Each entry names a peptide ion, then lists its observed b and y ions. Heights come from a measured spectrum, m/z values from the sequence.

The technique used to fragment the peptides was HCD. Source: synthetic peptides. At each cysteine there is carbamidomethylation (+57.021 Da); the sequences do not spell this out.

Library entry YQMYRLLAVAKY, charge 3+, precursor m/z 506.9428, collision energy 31
  182.081:71 y1
  292.129:52 b2
  310.176:46 y2
  371.671:8 b5++
  381.213:27 y3
  423.170:3 b3
  428.213:6 b6++
  467.298:3 y8++
  480.282:13 y4
  484.755:5 b7++
  520.273:4 b8++
  548.829:15 y9++
  551.319:19 y5
  614.350:100 y10++
  669.374:7 b11++
  678.379:34 y11++
  742.334:4 b5
  855.418:9 b6
  1039.539:6 b8
  1138.608:4 b9
  1209.645:4 b10

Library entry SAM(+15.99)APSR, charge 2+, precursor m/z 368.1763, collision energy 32
  159.076:26 b2
  175.119:23 y1
  262.151:5 y2
  289.142:4 y5++
  306.112:10 b3
  324.660:2 y6++
  359.204:78 y3
  430.241:100 y4
  577.276:39 y5

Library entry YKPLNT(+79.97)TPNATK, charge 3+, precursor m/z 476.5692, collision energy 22
  147.113:11 y1
  265.650:34 y5++
  292.166:24 b2
  308.676:16 b5++
  316.174:5 y6++
  319.198:7 y3
  530.293:100 y5
  568.771:46 y10++
  616.345:15 b5
  631.341:14 y6
  632.818:16 y11++
  898.407:5 b7

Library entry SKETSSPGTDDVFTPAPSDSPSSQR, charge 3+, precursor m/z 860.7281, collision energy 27
  175.119:2 y1
  216.134:4 b2
  287.651:1 y5++
  303.178:1 y2
  345.177:3 b3
  390.210:1 y3
  446.225:3 b4
  480.723:93 y9++
  516.241:6 y10++
  533.257:4 b5
  553.236:2 b11++
  564.768:70 y11++
  574.294:12 y5
  602.770:5 b12++
  615.291:31 y12++
  620.289:13 b6
  661.326:19 y6
  676.304:5 b13++
  688.826:2 y13++
  717.341:2 b7
  726.828:15 b14++
  774.363:1 b8
  775.354:4 b15++
  776.353:10 y7
  810.873:5 b16++
  863.385:8 y8
  875.411:2 b9
  960.438:98 y9
  980.948:8 y19++
  990.437:3 b10
  1031.475:13 y10
  1105.464:7 b11
  1128.528:100 y11
  1204.533:17 b12
  1229.576:11 y12
  1351.601:13 b13
  1376.644:5 y13
  1452.649:25 b14
  1620.739:8 b16

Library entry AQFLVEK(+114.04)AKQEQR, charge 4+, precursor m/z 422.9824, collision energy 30
  175.119:8 y1
  200.103:38 b2
  303.178:18 y2
  344.690:4 y5++
  347.171:21 b3
  380.209:11 y6++
  410.558:3 y9+++
  432.220:10 y3
  448.253:2 y10+++
  460.255:8 b4
  501.278:40 y7++
  560.279:21 y4
  565.799:67 y8++
  615.333:100 y9++
  671.875:27 y10++
  688.374:16 y5
  759.411:21 y6
  1001.549:2 y7
  1130.591:2 y8

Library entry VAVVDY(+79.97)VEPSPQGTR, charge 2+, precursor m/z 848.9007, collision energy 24
  171.113:7 b2
  175.119:3 y1
  270.181:23 b3
  276.167:1 y2
  333.188:5 y3
  369.250:10 b4
  484.277:6 b5
  558.299:14 y5
  645.331:5 y6
  664.780:2 y11++
  714.314:29 y12++
  727.306:20 b6
  742.384:100 y7
  763.848:12 y13++
  799.367:2 y14++
  826.375:16 b7
  871.427:43 y8
  955.417:32 b8
  970.495:20 y9
  1052.470:2 b9
  1139.502:5 b10
  1213.525:11 y10
  1328.552:29 y11
  1364.613:2 b12
  1427.620:11 y12
  1526.689:1 y13

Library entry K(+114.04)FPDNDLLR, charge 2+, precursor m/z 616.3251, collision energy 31
  175.119:3 y1
  390.214:11 b2
  401.287:4 y3
  421.722:5 y7++
  495.256:2 y8++
  630.357:9 y5
  745.384:3 y6
  842.437:100 y7
  989.505:9 y8

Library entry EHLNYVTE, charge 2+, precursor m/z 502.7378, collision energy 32
  148.060:71 y1
  249.108:100 y2
  267.109:28 b2
  380.193:24 b3
  429.211:3 b7++
  494.236:30 b4
  657.299:70 b5
  756.367:27 b6
  857.415:3 b7

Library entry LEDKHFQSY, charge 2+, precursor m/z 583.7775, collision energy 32
  182.081:100 y1
  243.134:54 b2
  269.113:90 y2
  358.161:12 b3
  385.695:7 b6++
  397.172:12 y3
  449.725:27 b7++
  462.714:18 y7++
  486.256:6 b4
  493.241:20 b8++
  527.235:20 y8++
  544.240:6 y4
  623.315:14 b5
  681.299:33 y5
  770.383:42 b6
  809.394:24 y6
  898.442:49 b7
  924.421:77 y7
  985.474:6 b8
  1053.464:40 y8